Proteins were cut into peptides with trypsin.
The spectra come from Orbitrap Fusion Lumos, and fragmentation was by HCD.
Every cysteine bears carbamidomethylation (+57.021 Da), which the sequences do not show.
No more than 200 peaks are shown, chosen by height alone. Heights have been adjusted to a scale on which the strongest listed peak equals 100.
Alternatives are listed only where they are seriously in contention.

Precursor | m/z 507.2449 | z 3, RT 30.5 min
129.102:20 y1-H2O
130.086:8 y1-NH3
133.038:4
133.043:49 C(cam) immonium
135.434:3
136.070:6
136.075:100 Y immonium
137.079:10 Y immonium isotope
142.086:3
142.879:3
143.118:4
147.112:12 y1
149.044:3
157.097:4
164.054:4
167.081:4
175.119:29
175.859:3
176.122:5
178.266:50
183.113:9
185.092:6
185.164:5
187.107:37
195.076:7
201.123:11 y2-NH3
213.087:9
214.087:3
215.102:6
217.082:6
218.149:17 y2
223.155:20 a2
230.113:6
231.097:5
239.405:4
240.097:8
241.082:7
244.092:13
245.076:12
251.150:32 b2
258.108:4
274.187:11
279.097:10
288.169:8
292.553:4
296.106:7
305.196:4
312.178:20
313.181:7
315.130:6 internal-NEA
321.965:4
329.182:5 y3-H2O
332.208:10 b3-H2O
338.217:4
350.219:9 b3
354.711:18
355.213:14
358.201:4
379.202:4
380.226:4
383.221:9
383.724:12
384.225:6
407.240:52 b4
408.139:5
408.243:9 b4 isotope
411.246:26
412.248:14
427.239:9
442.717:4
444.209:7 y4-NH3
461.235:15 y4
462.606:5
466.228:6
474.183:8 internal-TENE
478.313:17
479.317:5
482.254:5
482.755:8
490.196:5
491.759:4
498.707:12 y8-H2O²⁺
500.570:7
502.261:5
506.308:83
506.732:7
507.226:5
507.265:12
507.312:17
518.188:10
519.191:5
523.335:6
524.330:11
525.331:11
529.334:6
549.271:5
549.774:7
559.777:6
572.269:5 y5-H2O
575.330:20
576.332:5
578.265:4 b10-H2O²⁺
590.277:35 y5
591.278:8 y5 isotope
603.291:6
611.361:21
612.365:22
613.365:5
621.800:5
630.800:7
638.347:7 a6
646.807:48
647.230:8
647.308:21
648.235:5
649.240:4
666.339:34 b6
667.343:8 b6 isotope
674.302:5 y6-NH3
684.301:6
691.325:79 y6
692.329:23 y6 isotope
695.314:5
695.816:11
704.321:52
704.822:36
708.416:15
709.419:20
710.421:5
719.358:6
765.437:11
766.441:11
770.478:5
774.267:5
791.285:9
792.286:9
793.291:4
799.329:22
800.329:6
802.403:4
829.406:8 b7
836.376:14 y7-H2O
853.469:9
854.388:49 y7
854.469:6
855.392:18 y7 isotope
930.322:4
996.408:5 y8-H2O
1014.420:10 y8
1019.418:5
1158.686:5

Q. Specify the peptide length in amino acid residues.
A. Its length is 13 residues.

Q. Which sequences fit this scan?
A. HLVGVCYTENEAK [99%]
Looks chimeric with: QEYDESGPSIVHR, charge 3, m/z 506.24; its peaks: 175.119 = y1, 258.108 = b2, 312.178 = y2, 411.246 = y3, 524.330 = y4, 611.361 = y5, 708.416 = y6, 765.437 = y7